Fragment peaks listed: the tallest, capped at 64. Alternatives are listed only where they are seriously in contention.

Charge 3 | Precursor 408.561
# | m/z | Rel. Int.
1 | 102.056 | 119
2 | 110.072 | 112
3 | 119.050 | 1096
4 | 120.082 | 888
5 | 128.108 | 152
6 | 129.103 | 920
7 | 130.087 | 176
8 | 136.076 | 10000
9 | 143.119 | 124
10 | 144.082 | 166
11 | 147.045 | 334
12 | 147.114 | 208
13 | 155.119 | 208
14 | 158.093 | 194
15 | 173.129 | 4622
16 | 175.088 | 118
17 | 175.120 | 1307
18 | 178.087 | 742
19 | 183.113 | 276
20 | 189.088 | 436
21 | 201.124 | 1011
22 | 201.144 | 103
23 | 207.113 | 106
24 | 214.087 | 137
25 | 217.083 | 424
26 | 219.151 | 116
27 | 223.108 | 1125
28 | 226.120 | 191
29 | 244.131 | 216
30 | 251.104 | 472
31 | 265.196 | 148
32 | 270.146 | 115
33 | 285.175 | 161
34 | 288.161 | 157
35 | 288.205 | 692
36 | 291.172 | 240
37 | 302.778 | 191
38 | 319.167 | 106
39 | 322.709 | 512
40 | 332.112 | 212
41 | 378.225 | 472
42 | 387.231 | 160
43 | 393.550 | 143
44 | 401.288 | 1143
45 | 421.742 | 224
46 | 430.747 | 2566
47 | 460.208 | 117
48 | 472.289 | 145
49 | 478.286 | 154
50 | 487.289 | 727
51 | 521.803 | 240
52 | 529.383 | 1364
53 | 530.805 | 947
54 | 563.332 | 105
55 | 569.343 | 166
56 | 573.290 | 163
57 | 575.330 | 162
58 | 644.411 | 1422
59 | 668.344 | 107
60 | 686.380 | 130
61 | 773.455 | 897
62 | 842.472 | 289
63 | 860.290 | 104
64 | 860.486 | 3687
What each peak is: 175.12 (y1); 288.21 (y2); 401.29 (y3); 529.38 (y4); 265.20 (y4 2+); 644.41 (y5); 322.71 (y5 2+); 773.46 (y6); 387.23 (y6 2+); 860.49 (y7); 430.75 (y7 2+); 487.29 (y8 2+); 530.81 (y9 2+); 251.10 (b2); 158.09 (y1-NH3); 378.23 (y6-H2O 2+); 842.47 (y7-H2O); 421.74 (y7-H2O 2+); 478.29 (y8-H2O 2+); 521.80 (y9-H2O 2+); 223.11 (a2); 173.13 (internal SL-CO); 183.11 (internal SL-H2O); 189.09 (internal SE-CO); 201.12 (internal SL); 217.08 (internal SE); 244.13 (internal DK); 332.11 (internal SED); 460.21 (internal SEDK); 102.06 (imm. E); 136.08 (imm. Y)
Likeliest peptide: YSLSEDKLIR
Reliability: confident, 99%
Alternative assignments: -
Formula: C54H90N14O18 | Bonds covered: 9 of 9 | Measured neutral mass: 1222.661 Da

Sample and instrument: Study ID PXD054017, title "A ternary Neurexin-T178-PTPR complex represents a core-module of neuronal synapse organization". Species listed for the study: Mus musculus and Rattus norvegicus. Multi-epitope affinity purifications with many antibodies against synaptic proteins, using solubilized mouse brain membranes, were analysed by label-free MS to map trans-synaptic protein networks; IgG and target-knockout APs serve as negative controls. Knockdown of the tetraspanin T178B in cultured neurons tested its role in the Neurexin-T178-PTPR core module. Digestion protease: trypsin. The method of fragmentation was HCD.